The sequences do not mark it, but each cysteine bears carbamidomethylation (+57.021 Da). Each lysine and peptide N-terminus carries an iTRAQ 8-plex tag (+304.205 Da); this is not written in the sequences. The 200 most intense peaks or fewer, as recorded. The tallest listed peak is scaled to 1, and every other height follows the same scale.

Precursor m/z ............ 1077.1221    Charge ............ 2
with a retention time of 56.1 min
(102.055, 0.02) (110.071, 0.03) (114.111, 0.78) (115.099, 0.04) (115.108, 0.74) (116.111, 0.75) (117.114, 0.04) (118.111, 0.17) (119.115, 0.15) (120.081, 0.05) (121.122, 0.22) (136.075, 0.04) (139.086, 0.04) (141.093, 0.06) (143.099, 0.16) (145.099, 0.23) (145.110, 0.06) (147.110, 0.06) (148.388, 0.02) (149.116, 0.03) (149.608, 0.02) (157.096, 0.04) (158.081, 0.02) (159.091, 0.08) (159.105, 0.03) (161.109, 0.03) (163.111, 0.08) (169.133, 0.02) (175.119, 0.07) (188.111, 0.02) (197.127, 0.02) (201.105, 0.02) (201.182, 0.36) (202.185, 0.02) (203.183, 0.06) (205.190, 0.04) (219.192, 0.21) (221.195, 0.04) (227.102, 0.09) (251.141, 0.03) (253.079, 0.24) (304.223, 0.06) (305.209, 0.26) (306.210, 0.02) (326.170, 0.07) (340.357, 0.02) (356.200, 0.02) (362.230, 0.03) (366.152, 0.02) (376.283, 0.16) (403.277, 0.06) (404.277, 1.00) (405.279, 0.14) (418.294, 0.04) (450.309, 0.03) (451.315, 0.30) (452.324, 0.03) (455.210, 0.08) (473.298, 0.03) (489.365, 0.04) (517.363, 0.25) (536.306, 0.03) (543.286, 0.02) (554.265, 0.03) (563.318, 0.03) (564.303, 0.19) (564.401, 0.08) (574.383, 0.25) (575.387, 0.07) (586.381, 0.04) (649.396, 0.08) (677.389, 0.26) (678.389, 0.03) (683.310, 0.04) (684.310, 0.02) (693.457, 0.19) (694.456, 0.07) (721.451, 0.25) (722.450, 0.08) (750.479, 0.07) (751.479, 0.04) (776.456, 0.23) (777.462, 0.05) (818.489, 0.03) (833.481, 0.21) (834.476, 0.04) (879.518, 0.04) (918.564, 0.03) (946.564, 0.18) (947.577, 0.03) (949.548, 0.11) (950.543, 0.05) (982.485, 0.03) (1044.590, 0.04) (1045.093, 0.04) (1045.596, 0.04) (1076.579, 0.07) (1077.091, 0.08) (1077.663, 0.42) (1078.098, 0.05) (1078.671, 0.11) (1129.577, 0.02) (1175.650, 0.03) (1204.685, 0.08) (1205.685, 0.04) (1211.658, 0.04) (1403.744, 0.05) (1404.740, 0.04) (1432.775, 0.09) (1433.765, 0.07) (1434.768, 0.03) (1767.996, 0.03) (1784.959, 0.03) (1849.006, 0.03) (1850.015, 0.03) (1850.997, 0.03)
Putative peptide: VIGFPMPEVEWLK
Posterior probability: 0.99
Molecular formula: C89[13C]14H161N21[15N]2O24S
Theoretical neutral mass: 2152.2216 Da
Intensity explained: 56%
Source protein: Putative titin isoform X4 (C7M84_016131, A0A423SNU7)
Taxon: Penaeus vannamei
Order not fixed by the main ion series: P5-M6, P7-E8
Fragment assignments: y1 (451.315) | y2 (564.401) | y3 (750.479) | y4 (879.518) | y7 (1204.685) | y9 (1432.775) | b1 (404.277) | b2 (517.363) | b3 (574.383) | b4 (721.451) | b6 (949.548) | b8 (1175.650) | b10 (1403.744) | a1 (376.283) | a2 (489.365) | a4 (693.457) | PEV internal (326.170) | PEVE internal (455.210) | PMPEV internal (554.265) | immonium E (102.055) | immonium W (159.091) | intact tag (305.209) | reporter (114.111) | reporter (115.108) | reporter (116.111) | reporter (117.114) | reporter (118.111) | reporter (119.115) | reporter (121.122) | intact tag iso1 (306.210) | b1 iso1 (405.279) | b3 iso1 (575.387) | a4 iso1 (694.456) | b4 iso1 (722.450) | y3 iso1 (751.479) | b6 iso1 (950.543) | y7 iso1 (1205.685) | b10 iso1 (1404.740)

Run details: Organism: Penaeus vannamei. Sample conditions: material: hepatopancreas; treatment: white spot syndrome virus infection; time: 12 h post infection. Enzyme: trypsin. The spectra were recorded on Q Exactive HF.